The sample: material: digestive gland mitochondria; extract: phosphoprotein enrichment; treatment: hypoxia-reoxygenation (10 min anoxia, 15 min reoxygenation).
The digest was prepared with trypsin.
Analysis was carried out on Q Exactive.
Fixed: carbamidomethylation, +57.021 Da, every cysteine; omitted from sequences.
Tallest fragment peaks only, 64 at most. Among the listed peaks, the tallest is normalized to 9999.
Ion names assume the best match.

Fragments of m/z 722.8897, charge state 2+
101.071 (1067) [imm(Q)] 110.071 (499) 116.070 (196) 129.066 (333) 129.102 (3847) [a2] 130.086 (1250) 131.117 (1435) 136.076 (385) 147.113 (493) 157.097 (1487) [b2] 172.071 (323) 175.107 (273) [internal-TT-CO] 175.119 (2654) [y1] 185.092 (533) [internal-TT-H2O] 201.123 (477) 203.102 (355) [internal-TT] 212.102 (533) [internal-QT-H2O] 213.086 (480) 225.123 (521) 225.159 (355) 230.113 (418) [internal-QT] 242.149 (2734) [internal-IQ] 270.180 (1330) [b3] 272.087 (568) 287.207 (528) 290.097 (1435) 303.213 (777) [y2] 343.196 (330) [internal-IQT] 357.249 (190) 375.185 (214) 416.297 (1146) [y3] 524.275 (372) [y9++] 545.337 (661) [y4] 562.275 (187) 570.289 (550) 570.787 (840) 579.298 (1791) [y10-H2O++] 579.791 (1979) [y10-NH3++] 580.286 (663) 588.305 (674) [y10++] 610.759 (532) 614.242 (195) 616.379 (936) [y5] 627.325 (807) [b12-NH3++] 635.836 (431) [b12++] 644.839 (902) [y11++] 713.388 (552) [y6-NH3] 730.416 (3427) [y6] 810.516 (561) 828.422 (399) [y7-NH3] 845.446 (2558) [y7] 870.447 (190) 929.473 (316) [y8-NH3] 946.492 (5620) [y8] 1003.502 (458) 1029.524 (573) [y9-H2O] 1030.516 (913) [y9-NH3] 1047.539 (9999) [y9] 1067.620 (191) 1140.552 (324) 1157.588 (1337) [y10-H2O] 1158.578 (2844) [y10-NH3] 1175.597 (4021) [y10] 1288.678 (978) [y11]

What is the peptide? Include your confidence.
GVIQTTDNAEIKR (confidence 99%)

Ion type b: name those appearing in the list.
b2, b3 and b12.

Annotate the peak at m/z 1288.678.
m/z 1288.678, ion y11, the last 11 residues (IQTTDNAEIKR), charge 1+.